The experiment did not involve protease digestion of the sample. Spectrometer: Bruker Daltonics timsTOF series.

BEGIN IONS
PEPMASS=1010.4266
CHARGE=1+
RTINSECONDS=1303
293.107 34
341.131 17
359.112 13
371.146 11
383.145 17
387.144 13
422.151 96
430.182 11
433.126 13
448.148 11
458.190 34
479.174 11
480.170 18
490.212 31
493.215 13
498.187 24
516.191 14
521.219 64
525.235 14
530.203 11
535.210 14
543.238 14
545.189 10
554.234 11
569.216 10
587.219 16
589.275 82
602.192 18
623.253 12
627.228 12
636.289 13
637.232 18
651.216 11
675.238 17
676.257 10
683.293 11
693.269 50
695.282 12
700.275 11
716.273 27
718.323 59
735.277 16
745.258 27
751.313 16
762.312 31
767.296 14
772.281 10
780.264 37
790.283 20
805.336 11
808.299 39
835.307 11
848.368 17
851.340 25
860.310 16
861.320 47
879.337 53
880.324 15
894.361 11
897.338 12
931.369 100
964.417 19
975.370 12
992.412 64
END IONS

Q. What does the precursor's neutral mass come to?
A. The m/z less the proton mass (1.00728), all multiplied by 1, is 1009.419 Da.

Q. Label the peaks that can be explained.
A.
  490.212 y5
  589.275 y6 +V
  718.323 y7 +E
  293.107 b2 +YE
  422.151 b3 +E
  521.219 b4 +V
  693.269 b6 +GD
  808.299 b7 +D
  879.337 b8 +A
  675.238 b6-H2O
  790.283 b7-H2O
  861.320 b8-H2O
  851.340 a8
  992.412 precursor-H2O
  359.112 internal-GDDA
  387.144 internal-VGDD

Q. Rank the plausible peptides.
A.
* YEEVGDDAL - 0.99

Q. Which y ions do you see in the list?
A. y5, y6 and y7.

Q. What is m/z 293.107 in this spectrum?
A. m/z 293.107 is identified as b2, representing the first 2 residues (YE), charge 1+.

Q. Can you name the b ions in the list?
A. b2, b3, b4, b6, b7 and b8.